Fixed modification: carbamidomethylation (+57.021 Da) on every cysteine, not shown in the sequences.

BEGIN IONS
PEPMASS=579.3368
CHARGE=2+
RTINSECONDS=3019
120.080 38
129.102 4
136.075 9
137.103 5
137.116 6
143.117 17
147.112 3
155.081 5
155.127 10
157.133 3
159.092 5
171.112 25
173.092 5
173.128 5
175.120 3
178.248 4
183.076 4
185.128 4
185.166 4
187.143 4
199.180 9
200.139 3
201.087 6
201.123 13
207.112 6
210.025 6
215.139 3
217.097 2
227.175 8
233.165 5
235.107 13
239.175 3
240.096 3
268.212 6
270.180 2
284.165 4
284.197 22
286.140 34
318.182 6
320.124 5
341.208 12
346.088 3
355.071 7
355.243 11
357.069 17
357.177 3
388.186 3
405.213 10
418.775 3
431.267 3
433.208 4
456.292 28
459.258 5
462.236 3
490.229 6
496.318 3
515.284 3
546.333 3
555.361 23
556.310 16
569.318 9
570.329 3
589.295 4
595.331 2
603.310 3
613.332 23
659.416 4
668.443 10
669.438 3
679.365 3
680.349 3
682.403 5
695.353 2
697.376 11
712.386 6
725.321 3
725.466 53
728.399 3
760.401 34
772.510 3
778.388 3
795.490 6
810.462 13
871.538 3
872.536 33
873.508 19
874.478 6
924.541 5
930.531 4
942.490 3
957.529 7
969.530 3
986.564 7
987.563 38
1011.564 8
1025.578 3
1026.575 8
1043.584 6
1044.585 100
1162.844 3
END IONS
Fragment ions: 120.080 = imm(F); 137.116 = y1-H2O; 143.117 = a2; 155.127 = y1; 171.112 = b2; 173.128 = VT-CO internal; 201.123 = VT internal; 268.212 = y2; 270.180 = GLV internal; 286.140 = b3; 318.182 = FGL internal; 320.124 = GDF internal; 355.243 = y3; 405.213 = a4; 433.208 = b4; 456.292 = y4; 462.236 = a5; 490.229 = b5; 555.361 = y5; 570.329 = parent-H2O^2; 603.310 = b6; 668.443 = y6; 725.466 = y7; 872.536 = y8; 987.563 = y9; 1026.575 = y10-H2O; 1044.585 = y10
Proposed peptide: IGDFGLVTSLK(+8) (prob. 0.99)
Mods: a heavy SILAC label on K11 | Calculated mass: 1156.6583 Da | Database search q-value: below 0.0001 | Source protein: Interferon-induced, double-stranded RNA-activated protein kinase (EIF2AK2, P19525) | Taxon: Homo sapiens | Residues whose order the peaks leave open: none

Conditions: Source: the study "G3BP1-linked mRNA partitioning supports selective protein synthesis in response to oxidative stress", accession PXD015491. Taxon: Homo sapiens. Conditions of this sample: strain: PC-3; material: cells; extract: streptavidin pull-down of APEX-biotinylated proteins; silac mix: light empty-vector APEX control and heavy APEX-G3BP1. The proteins had been digested by trypsin. The spectra come from Orbitrap Fusion Lumos, and fragmentation was by HCD.